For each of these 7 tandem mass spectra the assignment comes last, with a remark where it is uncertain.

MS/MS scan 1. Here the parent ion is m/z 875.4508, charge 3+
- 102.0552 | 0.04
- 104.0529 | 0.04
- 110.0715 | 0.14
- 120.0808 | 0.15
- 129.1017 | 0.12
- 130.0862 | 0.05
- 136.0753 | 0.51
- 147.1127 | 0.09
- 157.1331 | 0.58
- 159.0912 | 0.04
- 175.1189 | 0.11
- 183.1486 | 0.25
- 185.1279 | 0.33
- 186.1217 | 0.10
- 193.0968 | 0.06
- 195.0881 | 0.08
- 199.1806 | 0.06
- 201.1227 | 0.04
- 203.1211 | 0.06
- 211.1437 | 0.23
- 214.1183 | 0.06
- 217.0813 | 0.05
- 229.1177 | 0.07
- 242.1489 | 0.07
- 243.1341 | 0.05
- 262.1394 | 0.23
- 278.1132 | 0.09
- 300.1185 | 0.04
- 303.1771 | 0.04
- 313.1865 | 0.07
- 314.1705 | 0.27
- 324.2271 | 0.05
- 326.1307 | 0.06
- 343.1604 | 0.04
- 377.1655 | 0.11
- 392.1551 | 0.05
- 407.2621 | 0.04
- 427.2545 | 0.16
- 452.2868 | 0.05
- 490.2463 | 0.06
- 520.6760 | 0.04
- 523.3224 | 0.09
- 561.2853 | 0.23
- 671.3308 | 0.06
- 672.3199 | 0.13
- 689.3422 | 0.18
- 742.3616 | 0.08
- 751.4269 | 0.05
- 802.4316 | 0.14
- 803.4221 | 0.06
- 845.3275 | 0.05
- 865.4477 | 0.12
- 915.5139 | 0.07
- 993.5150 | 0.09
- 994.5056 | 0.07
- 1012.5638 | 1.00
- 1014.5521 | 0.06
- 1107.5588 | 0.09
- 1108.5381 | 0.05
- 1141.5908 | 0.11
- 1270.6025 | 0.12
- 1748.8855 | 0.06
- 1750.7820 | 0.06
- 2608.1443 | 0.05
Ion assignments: 147.11 [y(1)] | 262.14 [y(2)] | 377.17 [y(3)] | 490.25 [y(4)] | 561.29 [y(5)] | 689.34 [y(6)] | 802.43 [y(7)] | 915.51 [y(8)] | 1012.56 [y(9)] | 1141.59 [y(10)] | 185.13 [b(2)] | 314.17 [b(3)] | 427.25 [b(4)] | 865.45 [b(8)] | 993.52 [b(9)] | 1107.56 [b(11)] | 1270.60 [b(12)] | 742.36 [b(14)++] | 129.10 [y(1)-H2O] | 130.09 [y(1)-NH3] | 671.33 [y(6)-H2O] | 672.32 [y(6)-NH3] | 157.13 [a(2)] | 183.15 [PL-CO internal] | 186.12 [NV-CO internal] | 195.09 [GH internal] | 201.12 [VE-CO internal] | 211.14 [PL internal] | 214.12 [NV internal] | 229.12 [VE internal] | 242.15 [IQ internal] | 243.13 [IE internal] | 278.11 [YN internal] | 313.19 [IQA internal] | 324.23 [PLI internal] | 343.16 [NVE internal] | 392.16 [GGYN internal] | 452.29 [PLIQ internal] | 523.32 [PLIQA internal] | 102.06 [E immonium] | 104.05 [M immonium] | 110.07 [H immonium] | 136.08 [Y immonium]
Proposed sequence: AIELLGHMQGGYNVEPLIQALDDK
Conf.: 99%
Other contenders: none in contention
Modified residues: none
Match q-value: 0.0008
Neutral mass: 2623.331 Da
Residues the ladder does not order: A1-I2, L5-M8, N13-V14

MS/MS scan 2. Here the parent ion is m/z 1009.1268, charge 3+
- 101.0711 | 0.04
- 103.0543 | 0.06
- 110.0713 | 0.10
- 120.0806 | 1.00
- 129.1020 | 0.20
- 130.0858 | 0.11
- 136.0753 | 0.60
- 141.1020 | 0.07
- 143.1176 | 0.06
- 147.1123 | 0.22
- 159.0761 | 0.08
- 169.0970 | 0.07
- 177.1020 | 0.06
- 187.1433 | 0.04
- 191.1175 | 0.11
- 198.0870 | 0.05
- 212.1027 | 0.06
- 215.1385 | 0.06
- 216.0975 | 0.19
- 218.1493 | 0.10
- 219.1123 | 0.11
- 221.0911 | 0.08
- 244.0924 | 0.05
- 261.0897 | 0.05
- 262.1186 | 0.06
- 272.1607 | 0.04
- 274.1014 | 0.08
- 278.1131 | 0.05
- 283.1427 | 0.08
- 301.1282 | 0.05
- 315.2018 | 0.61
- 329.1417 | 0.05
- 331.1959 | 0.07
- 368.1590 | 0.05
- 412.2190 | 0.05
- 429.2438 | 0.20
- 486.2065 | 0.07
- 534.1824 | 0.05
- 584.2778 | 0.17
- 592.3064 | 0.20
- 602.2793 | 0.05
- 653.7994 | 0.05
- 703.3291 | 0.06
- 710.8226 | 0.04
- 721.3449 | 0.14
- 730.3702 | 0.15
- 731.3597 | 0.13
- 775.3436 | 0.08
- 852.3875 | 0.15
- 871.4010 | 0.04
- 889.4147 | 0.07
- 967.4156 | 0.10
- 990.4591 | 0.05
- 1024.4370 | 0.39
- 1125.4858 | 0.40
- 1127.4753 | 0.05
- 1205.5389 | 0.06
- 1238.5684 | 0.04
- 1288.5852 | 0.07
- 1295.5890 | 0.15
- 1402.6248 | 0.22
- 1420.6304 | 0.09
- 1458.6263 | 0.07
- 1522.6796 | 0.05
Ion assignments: 147.11 [y(1)] | 218.15 [y(2)] | 315.20 [y(3)] | 429.24 [y(4)] | 592.31 [y(5)] | 721.34 [y(6)] | 852.39 [y(7)] | 967.42 [y(8)] | 1024.44 [y(9)] | 1125.49 [y(10)] | 1238.57 [y(11)] | 1295.59 [y(12)] | 219.11 [b(2)] | 584.28 [b(5)] | 889.41 [b(8)] | 990.46 [b(9)] | 1205.54 [b(11)] | 653.80 [b(12)++] | 1420.63 [b(14)] | 710.82 [b(14)++] | 129.10 [y(1)-H2O] | 130.09 [y(1)-NH3] | 412.22 [y(4)-NH3] | 703.33 [y(6)-H2O] | 871.40 [b(8)-H2O] | 1288.59 [b(12)-H2O] | 1402.62 [b(14)-H2O] | 775.34 [b(15)-H2O++] | 191.12 [a(2)] | 141.10 [PA-CO internal] | 159.08 [GT internal] | 169.10 [PA internal] | 187.14 [LT-CO internal] | 198.09 [TN-H2O internal] | 212.10 [NP internal] | 215.14 [LT internal] | 216.10 [TN internal] | 221.09 [YG internal] | 261.09 [ME internal] | 262.12 [GGF internal] | 272.16 [GLT internal] | 274.10 [TGD internal] | 278.11 [YN internal] | 368.16 [GFY internal] | 110.07 [H immonium] | 120.08 [F immonium] | 136.08 [Y immonium]
Proposed sequence: FAIDHFGTTTNTGGFYGLTGDMEYNPAK
Conf.: 99%
Other contenders: none in contention
Modified residues: none
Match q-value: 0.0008
Neutral mass: 3024.359 Da
Residues the ladder does not order: F1-A2, I3-H5, F6-T8, T10-N11, F15-Y16

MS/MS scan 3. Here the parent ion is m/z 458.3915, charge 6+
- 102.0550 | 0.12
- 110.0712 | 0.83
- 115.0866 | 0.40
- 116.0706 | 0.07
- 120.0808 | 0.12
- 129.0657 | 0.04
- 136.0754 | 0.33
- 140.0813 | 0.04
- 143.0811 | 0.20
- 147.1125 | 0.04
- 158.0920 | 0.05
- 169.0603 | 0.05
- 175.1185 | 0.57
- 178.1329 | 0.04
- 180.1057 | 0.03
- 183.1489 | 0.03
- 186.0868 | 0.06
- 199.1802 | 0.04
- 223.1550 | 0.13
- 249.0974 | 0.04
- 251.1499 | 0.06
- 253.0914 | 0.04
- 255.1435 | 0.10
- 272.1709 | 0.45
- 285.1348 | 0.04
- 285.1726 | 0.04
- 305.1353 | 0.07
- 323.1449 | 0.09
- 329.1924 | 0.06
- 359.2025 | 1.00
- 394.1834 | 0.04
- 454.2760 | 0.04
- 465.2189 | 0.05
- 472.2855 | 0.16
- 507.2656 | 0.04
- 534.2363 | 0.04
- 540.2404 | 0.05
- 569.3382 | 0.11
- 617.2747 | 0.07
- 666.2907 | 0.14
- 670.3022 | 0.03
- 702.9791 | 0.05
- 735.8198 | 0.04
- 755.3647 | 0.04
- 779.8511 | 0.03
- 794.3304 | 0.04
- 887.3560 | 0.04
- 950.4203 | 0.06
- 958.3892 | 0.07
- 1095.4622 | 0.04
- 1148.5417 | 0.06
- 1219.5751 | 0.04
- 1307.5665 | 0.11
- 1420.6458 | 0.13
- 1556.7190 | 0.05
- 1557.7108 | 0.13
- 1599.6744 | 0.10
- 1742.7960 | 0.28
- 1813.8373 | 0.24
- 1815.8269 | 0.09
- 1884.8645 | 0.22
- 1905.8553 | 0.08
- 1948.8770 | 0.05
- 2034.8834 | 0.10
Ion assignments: 175.12 [y(1)] | 272.17 [y(2)] | 359.20 [y(3)] | 180.11 [y(3)++] | 472.29 [y(4)] | 569.34 [y(5)] | 285.17 [y(5)++] | 143.08 [b(2)] | 465.22 [b(5)] | 1219.58 [b(11)] | 1884.86 [b(17)] | 158.09 [y(1)-NH3] | 255.14 [y(2)-NH3] | 454.28 [y(4)-H2O] | 115.09 [a(2)] | 129.07 [AG internal] | 186.09 [GQ internal] | 223.16 [HI-CO internal] | 251.15 [HI internal] | 253.09 [HD internal] | 285.13 [FH internal] | 323.14 [GQH internal] | 394.18 [AGQH internal] | 102.06 [E immonium] | 110.07 [H immonium] | 120.08 [F immonium] | 136.08 [Y immonium]
Proposed sequence: AAGQHIIDEFHAADRHDYEPLSPR
Conf.: 90%
Other contenders: none in contention
Modified residues: none
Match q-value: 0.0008
Neutral mass: 2744.305 Da
Residues the ladder does not order: G3-H5, I6-H11, A12-D17, Y18-E19

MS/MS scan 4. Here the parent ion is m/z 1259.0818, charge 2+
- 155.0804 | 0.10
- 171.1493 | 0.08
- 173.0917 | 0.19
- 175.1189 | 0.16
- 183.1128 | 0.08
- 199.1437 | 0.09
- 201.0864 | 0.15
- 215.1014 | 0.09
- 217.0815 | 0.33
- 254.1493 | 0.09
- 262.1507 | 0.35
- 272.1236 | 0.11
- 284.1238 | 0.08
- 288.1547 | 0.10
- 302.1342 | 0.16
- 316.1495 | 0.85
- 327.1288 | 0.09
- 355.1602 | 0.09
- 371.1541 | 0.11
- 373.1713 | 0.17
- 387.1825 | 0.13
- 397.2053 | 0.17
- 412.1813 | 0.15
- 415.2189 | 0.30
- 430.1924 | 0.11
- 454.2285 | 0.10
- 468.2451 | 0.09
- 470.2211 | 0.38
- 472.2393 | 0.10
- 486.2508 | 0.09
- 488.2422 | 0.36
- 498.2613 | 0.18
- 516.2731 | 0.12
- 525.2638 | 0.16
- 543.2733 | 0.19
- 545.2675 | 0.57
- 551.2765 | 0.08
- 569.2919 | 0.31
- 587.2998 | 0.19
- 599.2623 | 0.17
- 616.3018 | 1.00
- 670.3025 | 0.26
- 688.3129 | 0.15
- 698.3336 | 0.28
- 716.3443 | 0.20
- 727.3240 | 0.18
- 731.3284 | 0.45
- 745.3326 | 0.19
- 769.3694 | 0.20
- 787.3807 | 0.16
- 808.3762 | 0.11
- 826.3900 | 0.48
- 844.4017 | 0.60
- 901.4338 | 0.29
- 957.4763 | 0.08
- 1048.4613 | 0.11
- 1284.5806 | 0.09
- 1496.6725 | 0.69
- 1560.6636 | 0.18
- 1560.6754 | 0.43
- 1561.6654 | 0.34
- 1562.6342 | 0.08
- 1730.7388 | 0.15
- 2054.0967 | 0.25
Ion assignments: 175.12 [y(1)] | 217.08 [b(2)] | 488.24 [b(5)] | 486.25 [y(4)-NH3] | 470.22 [b(5)-H2O]
Proposed sequence: DTAISM(+15.99)NNPFLGQNFNFSGRDR
Conf.: 60%
Other contenders: none of these (prob. 40%)
Neutral mass: 2516.149 Da

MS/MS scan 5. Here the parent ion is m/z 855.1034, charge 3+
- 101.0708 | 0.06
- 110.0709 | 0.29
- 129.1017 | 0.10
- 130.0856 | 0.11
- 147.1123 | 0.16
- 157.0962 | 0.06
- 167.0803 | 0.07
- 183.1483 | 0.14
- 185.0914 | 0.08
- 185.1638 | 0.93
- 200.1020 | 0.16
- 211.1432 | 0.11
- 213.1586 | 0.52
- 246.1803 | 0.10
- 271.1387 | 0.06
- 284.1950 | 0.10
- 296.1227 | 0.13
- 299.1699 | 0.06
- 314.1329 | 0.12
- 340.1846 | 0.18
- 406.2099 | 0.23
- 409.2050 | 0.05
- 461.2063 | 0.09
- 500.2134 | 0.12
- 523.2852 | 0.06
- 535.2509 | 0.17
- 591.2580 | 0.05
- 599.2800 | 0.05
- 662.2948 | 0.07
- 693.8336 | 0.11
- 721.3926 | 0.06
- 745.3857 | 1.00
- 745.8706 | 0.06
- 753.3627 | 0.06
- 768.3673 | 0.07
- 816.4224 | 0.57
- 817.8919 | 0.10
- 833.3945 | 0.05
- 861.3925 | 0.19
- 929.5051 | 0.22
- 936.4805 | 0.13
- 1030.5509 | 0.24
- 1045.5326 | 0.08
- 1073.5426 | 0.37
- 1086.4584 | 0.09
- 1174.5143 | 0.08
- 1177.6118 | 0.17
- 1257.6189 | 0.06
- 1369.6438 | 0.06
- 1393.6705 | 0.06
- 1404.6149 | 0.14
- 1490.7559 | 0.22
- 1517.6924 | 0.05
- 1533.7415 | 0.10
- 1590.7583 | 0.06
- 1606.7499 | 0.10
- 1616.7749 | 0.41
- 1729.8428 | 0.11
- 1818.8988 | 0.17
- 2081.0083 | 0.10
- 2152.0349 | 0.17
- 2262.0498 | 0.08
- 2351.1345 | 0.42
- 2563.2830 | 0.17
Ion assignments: 147.11 [y(1)] | 246.18 [y(2)] | 406.21 [y(3)] | 535.25 [y(4)] | 745.39 [y(6)] | 816.42 [y(7)] | 929.51 [y(8)] | 1030.55 [y(9)] | 1177.61 [y(10)] | 1490.76 [y(13)] | 745.87 [y(13)++] | 2081.01 [y(18)] | 2152.03 [y(19)] | 2351.13 [y(21)] | 213.16 [b(2)] | 284.20 [b(3)] | 721.39 [b(7)] | 936.48 [b(9)] | 1073.54 [b(10)] | 1257.62 [b(12)] | 693.83 [b(13)++] | 1533.74 [b(14)] | 817.89 [b(15)++] | 1818.90 [b(17)] | 129.10 [y(1)-H2O] | 130.09 [y(1)-NH3] | 2262.05 [y(20)-H2O] | 1369.64 [b(13)-NH3] | 1616.77 [b(15)-H2O] | 1729.84 [b(16)-H2O] | 185.16 [a(2)] | 2563.28 [parent] | 157.10 [PS-CO internal] | 167.08 [PS-H2O internal] | 183.15 [PI-CO internal] | 185.09 [PS internal] | 200.10 [AQ internal] | 211.14 [PI internal] | 271.14 [AQA internal] | 296.12 [PSE-H2O internal] | 299.17 [VAQ internal] | 314.13 [PSE internal] | 340.18 [PIE internal] | 500.21 [PIEC(+57.02) internal] | 599.28 [PIEC(+57.02)V internal] | 101.07 [Q immonium] | 110.07 [H immonium]
Proposed sequence: IVAQATHSQHPSEFTIAPIEC(+57.02)VK
Conf.: 99%
Other contenders: none in contention
Modified residues: carbamidomethylation on C21
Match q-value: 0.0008
Neutral mass: 2562.288 Da
Residues the ladder does not order: I1-V2, T6-H7, S8-Q9, P11-S12, P18-I19

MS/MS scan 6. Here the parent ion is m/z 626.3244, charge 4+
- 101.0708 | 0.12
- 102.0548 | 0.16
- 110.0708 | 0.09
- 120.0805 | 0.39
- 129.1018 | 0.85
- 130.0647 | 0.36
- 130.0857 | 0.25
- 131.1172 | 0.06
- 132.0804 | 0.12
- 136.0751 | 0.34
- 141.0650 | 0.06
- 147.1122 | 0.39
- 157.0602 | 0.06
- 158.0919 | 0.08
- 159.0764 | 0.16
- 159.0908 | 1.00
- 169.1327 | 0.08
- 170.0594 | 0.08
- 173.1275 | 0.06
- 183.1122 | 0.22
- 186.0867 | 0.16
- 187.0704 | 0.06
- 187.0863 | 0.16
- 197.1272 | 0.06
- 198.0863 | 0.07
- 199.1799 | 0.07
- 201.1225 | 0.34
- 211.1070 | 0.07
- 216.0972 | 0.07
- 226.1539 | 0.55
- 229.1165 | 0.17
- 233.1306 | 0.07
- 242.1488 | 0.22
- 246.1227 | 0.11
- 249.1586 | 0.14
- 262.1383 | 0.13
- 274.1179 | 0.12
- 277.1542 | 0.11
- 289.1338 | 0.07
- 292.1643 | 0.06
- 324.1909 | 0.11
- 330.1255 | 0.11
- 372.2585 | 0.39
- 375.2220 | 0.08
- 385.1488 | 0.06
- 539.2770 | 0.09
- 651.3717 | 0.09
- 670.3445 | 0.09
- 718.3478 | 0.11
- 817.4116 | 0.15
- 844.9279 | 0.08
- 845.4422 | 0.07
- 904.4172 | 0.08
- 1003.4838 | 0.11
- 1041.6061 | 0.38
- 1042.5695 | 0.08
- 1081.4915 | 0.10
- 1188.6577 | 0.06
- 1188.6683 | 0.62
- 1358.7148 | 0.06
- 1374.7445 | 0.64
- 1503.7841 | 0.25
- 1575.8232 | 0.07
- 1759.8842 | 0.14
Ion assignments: 147.11 [y(1)] | 372.26 [y(3)] | 1041.61 [y(9)] | 1188.67 [y(10)] | 1374.74 [y(11)] | 1503.78 [y(12)] | 844.93 [y(14)++] | 1759.88 [y(15)] | 229.12 [b(2)] | 129.10 [y(1)-H2O] | 130.09 [y(1)-NH3] | 211.11 [b(2)-H2O] | 324.19 [b(3)-H2O] | 539.28 [b(5)-H2O] | 102.05 [a(1)] | 201.12 [a(2)] | 158.09 [AN-CO internal] | 169.13 [VP-CO internal] | 186.09 [AN internal] | 197.13 [VP internal] | 198.09 [QS-H2O internal] | 216.10 [QS internal] | 226.15 [PK internal] | 242.15 [LQ internal] | 246.12 [SW-CO internal] | 274.12 [SW internal] | 101.07 [Q immonium] | 120.08 [F immonium] | 159.09 [W immonium]
Proposed sequence: EVLQSWANAEWFTSRPEVPKK
Conf.: 90%
Other contenders: none in contention
Modified residues: none
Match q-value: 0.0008
Neutral mass: 2501.268 Da
Residues the ladder does not order: E1-V2, L3-W6, N8-A9, T13-V18, P19-K20

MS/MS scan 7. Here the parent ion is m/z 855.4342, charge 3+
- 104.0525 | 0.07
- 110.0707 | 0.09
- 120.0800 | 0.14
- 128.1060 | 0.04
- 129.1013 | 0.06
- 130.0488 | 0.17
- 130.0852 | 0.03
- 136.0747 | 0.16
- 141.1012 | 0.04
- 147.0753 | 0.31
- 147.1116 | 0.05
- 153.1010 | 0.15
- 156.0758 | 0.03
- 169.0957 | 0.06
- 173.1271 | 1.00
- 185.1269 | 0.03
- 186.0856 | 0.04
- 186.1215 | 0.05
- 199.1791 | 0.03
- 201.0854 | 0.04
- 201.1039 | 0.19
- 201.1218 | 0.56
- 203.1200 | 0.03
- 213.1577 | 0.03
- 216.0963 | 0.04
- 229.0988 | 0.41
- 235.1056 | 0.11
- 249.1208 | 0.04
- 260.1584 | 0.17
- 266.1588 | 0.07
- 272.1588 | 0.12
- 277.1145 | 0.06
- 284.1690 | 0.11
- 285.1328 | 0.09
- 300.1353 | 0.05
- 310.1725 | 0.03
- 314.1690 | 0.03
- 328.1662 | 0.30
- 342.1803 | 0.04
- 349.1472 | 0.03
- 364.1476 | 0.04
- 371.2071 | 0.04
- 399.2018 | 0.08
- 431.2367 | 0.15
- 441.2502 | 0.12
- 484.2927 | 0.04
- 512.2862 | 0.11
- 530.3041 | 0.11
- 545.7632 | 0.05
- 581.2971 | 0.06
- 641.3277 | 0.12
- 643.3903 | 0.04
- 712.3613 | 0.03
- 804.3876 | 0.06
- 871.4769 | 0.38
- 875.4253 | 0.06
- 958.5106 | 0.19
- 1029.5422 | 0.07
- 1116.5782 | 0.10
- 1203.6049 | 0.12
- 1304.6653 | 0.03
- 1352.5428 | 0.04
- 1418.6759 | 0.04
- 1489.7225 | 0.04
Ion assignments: 147.11 [y(1)] | 284.17 [y(2)] | 431.24 [y(3)] | 530.30 [y(4)] | 643.39 [y(5)] | 871.48 [y(7)] | 958.51 [y(8)] | 1029.54 [y(9)] | 1116.58 [y(10)] | 1203.60 [y(11)] | 1304.67 [y(12)] | 1489.72 [y(14)] | 201.12 [b(2)] | 272.16 [b(3)] | 129.10 [y(1)-H2O] | 130.09 [y(1)-NH3] | 266.16 [y(2)-H2O] | 173.13 [a(2)] | 141.10 [AP-CO internal] | 169.10 [AP internal] | 185.13 [IA internal] | 186.09 [AN internal] | 201.09 [AE internal] | 201.10 [PM-CO internal] | 213.16 [VL internal] | 216.10 [NT internal] | 229.10 [PM internal] | 235.11 [YA internal] | 285.13 [FH internal] | 300.14 [APM internal] | 314.17 [LAE internal] | 328.17 [PMV internal] | 342.18 [PMI internal] | 349.15 [YAN internal] | 364.15 [AEY internal] | 399.20 [APMV internal] | 441.25 [PMVL internal] | 512.29 [PMVLA internal] | 641.33 [PMVLAE internal] | 104.05 [M immonium] | 110.07 [H immonium] | 120.08 [F immonium] | 136.07 [Y immonium]
Proposed sequence: SIAPMVLAEYANTSSASPMIVFHK
Conf.: 99%
Other contenders: none in contention
Modified residues: none
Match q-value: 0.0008
Neutral mass: 2563.281 Da
Residues the ladder does not order: S1-I2, P4-Y10, A11-N12, P18-M19

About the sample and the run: Protease used: trypsin. The experiment used Q Exactive as its mass spectrometer. Peaks come from MaxQuant's processed lists, in which most multiply charged fragments are given as 1+.